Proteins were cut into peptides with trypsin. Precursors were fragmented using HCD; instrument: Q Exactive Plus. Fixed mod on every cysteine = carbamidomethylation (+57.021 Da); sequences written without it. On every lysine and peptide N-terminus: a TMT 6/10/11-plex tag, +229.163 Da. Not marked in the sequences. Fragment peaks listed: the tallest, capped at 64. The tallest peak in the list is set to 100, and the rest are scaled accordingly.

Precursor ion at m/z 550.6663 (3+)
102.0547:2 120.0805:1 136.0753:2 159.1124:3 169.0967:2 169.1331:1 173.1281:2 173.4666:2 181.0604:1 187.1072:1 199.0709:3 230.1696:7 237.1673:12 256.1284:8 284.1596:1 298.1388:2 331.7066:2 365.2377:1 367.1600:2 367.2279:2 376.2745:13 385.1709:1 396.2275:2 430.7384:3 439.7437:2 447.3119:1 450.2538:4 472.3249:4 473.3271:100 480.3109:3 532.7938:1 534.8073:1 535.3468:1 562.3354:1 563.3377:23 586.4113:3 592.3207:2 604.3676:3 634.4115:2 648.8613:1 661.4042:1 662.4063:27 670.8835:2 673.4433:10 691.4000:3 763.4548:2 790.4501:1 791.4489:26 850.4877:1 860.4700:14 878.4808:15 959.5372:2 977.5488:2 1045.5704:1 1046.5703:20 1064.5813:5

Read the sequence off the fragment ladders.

Precursor m/z 550.6663, charge 3+, neutral mass 1648.977 Da.

y series from the C-terminal end, starting value H2O + H+ (19.018):
y1 376.2745: +357.2567 = K(+229.16)
y2 473.3271: +97.0526 = P
y3 586.4113: +113.0842 = L/I
y4 673.4433: +87.0320 = S
The last y ion falls 976.54 short of MH+, which corresponds to an open gap

b-ion series, N-terminus onward, starting at 1.007 (a proton):
b2 450.2538: +449.2465 = perhaps G + Y, after taking off the terminal +229.16 (order unknown)
b3 563.3377: +113.0839 = L/I
b4 662.4063: +99.0686 = V
b5 791.4489: +129.0426 = E
b6 878.4808: +87.0319 = S
b7 977.5488: +99.0680 = V
b8 1064.5813: +87.0325 = S
End of the b ladder to MH+ - H2O: 567.39 = an open gap

From these steps alone: <gap 449.2465>LVESVSLPK. Each L may be isoleucine.

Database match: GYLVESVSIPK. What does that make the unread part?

[+229.1629]-GY accounts for the 449.2465 gap (calc. 449.248).
Whole peptide: calculated 1648.981 Da, measured 1648.977.

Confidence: very high
Labelled peaks: 376.2745 [y1] | 473.3271 [y2] | 237.1673 [y2++] | 586.4113 [y3] | 673.4433 [y4] | 450.2538 [b2] | 563.3377 [b3] | 662.4063 [b4] | 791.4489 [b5] | 878.4808 [b6] | 977.5488 [b7] | 1064.5813 [b8] | 860.4700 [b6-H2O] | 959.5372 [b7-H2O] | 1046.5703 [b8-H2O] | 535.3468 [a3] | 634.4115 [a4] | 763.4548 [a5] | 850.4877 [a6] | 159.1124 [int. SV-CO] | 169.0967 [int. SV-H2O] | 187.1072 [int. SV] | 102.0547 [immonium E] | 136.0753 [immonium Y] | 230.1696 [intact tag]